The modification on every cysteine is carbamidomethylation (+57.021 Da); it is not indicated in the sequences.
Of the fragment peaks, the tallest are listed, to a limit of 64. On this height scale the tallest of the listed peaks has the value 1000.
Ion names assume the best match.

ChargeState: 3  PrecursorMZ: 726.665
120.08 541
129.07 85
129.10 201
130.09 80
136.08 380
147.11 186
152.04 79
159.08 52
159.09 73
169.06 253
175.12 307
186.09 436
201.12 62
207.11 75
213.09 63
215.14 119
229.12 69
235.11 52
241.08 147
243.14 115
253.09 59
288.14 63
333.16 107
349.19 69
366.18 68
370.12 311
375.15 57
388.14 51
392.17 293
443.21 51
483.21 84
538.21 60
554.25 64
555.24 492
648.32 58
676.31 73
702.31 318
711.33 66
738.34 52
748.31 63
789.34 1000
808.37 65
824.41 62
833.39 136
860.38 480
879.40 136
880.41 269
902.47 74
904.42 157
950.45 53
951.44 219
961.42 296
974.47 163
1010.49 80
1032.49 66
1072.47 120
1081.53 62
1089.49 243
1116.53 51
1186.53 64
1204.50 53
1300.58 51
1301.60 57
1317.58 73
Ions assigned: 175.12 is y(1); 392.17 is y(3); 555.24 is y(4); 702.31 is y(5); 789.34 is y(6); 860.38 is y(7); 961.42 is y(8); 1204.50 is y(10); 1317.58 is y(11); 186.09 is b(2); 333.16 is b(3); 748.31 is b(6); 974.47 is b(8); 1089.49 is b(9); 375.15 is y(3)-17; 538.21 is y(4)-17; 169.06 is b(2)-17; 1072.47 is b(9)-17; 1300.58 is b(11)-18; 1301.60 is b(11)-17; 159.08 is int AS; 201.12 is int LD-28; 207.11 is int SF-28; 229.12 is int LD; 235.11 is int SF; 253.09 is int DH; 366.18 is int DHL; 120.08 is immonium F; 136.08 is immonium Y
Likeliest peptide: GQFYDHLLDQTASFYGCR 99%
Modified residues: only the fixed ones | Elemental formula: C97H136N26O30S | Bond coverage: 13 of 17 | Observed mass: 2176.973 Da | Residues whose order the peaks leave open: G1-Q2, Y4-H6, G16-C17

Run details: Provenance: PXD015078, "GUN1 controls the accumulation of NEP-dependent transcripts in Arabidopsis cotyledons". Biological source: Arabidopsis thaliana. The sample: strain: Col-0; genotype: wild type; material: seedlings (cotyledons); treatment: none (no lincomycin); time: 6 days after sowing; extract: soluble protein fraction. Protease for the digest: trypsin. Data acquired on Q Exactive.